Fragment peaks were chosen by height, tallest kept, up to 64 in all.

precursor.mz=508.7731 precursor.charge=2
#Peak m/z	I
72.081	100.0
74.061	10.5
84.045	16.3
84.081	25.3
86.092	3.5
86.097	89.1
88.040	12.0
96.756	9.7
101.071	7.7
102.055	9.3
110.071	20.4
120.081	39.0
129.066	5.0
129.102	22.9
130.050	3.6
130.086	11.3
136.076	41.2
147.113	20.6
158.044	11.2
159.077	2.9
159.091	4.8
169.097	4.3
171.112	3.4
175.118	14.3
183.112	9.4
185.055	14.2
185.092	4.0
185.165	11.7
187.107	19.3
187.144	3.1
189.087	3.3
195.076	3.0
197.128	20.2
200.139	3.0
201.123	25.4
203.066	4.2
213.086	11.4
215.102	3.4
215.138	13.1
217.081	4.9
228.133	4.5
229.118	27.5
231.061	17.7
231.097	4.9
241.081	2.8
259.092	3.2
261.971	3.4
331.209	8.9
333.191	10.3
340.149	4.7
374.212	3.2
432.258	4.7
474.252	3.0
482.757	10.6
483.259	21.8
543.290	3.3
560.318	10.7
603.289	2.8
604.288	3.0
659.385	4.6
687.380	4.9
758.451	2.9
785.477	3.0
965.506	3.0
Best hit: EEVVQVWK
Confidence in the match: 99%
Mods: none
Precursor mass error: -2.2 ppm
Share of listed intensity explained: 33%
Bond coverage: 6 of 7
From protein: Phosphoserine phosphatase (TRIADDRAFT_49601, B3RK08)
Protein positions: 5-12
Observed mass: 1015.532 Da
Peak identities:
72.08	imm. V
84.08	imm. K-17
129.10	y(1)-18
147.11	y(1)
84.05	imm. E-18
130.09	y(1)-17
560.32	y(4)
333.19	y(2)
102.06	a(1)
101.07	imm. Q
231.10	a(2)
159.09	imm. W
340.15	b(3)-18
432.26	y(3)
659.39	y(5)
543.29	y(4)-17
259.09	b(2)
758.45	y(6)
241.08	b(2)-18

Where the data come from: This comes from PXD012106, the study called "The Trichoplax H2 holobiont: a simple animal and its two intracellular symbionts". Species sampled: Trichoplax sp. H2. Proteolytic enzyme: trypsin. The measurements used Q Exactive as the mass spectrometer and HCD for fragmentation.